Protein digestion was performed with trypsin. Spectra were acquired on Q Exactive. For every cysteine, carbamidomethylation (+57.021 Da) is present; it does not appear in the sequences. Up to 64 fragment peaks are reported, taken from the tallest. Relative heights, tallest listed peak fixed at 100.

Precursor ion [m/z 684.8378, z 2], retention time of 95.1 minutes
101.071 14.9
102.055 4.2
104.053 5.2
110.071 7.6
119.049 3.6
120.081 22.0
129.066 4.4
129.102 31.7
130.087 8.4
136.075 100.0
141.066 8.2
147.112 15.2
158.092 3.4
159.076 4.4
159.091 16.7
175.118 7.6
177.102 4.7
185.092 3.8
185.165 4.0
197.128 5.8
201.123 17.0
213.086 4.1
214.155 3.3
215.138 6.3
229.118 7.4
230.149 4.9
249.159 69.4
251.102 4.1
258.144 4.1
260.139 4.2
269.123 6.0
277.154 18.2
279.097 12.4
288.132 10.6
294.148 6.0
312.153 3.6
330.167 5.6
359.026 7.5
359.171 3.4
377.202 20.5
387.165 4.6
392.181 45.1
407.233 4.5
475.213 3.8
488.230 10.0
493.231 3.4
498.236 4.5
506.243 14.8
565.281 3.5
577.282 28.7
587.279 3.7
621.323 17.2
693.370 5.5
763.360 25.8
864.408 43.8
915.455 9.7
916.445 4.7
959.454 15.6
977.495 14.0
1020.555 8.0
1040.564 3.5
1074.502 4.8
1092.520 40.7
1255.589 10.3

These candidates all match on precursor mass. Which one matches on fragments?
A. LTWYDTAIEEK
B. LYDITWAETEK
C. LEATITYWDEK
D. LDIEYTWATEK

Candidate B. Matching the b and y ions to the spectrum gives 3 for A, 11 for B, 2 for C and 4 for D.

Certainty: 99%
Peak labels:
136.08 imm(Y)
249.16 a2+
392.18 b3+
864.41 y7+
1092.52 y9+
129.10 y1-H2O+
577.28 y5+
763.36 y6+
377.20 y3+
277.15 b2+
201.12 internal DI-CO
159.09 imm(W)
147.11 y1+
506.24 y4+
977.50 y8+
279.10 internal YD
288.13 internal TW
1255.59 y10+
488.23 y4-H2O+
130.09 y1-NH3+
229.12 internal DI
215.14 internal IT
197.13 internal IT-H2O
330.17 internal DIT
1074.50 y9-H2O+
387.17 internal WAE
102.06 imm(E)
260.14 internal TW-CO
258.14 y2-H2O+
251.10 internal YD-CO
312.15 internal DIT-H2O
359.17 internal TWA
493.23 internal YDIT